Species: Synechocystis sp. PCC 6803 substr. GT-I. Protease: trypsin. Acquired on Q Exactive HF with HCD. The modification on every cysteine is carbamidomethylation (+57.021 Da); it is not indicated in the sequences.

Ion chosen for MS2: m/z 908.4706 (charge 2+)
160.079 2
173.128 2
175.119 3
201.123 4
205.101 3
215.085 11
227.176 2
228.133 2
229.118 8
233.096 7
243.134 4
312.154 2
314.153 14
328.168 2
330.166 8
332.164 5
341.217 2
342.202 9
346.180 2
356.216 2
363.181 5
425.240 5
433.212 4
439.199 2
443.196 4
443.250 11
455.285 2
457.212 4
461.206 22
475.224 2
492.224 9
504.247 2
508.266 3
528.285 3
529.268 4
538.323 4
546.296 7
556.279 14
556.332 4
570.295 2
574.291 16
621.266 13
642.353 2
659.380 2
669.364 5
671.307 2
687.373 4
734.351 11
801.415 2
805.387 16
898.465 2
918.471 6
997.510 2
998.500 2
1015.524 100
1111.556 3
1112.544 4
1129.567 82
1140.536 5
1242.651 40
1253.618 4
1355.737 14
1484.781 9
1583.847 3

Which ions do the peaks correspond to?
173.128: internal TV-CO | 175.119: y(1) | 201.123: internal TV | 205.101: a(2) | 215.085: b(2)-H2O | 227.176: internal LI | 228.133: internal IN | 229.118: internal VE | 233.096: b(2) | 243.134: internal EL | 312.154: internal TVE-H2O | 314.153: b(3)-H2O | 330.166: internal TVE | 332.164: b(3) | 341.217: internal LIN | 342.202: internal VEL | 356.216: internal ELI | 363.181: y(3) | 433.212: a(4) | 443.196: b(4)-H2O | 443.250: internal TVEL | 455.285: internal VELI | 461.206: b(4) | 492.224: y(4) | 508.266: y(9) 2+ | 546.296: a(5) | 556.279: b(5)-H2O | 574.291: b(5) | 621.266: y(5) | 659.380: a(6) | 669.364: b(6)-H2O | 687.373: b(6) | 734.351: y(6) | 801.415: b(7) | 805.387: y(7) | 898.465: b(8) | 918.471: y(8) | 997.510: y(9)-H2O | 998.500: y(9)-NH3 | 1015.524: y(9) | 1111.556: y(10)-H2O | 1112.544: y(10)-NH3 | 1129.567: y(10) | 1242.651: y(11) | 1355.737: y(12) | 1484.781: y(13) | 1583.847: y(14)

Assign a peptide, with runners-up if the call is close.
MTVELINPIAIEQ[+0.9840]GMR
Estimated probability: 0.99
Alternatives: nothing close

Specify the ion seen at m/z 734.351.
Ion y(6) is the peak at m/z 734.351: the last 6 residues (IEQGMR), charge 1+.

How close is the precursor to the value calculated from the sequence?
Compared with the calculated m/z (908.4708), the error amounts to -0.2 ppm.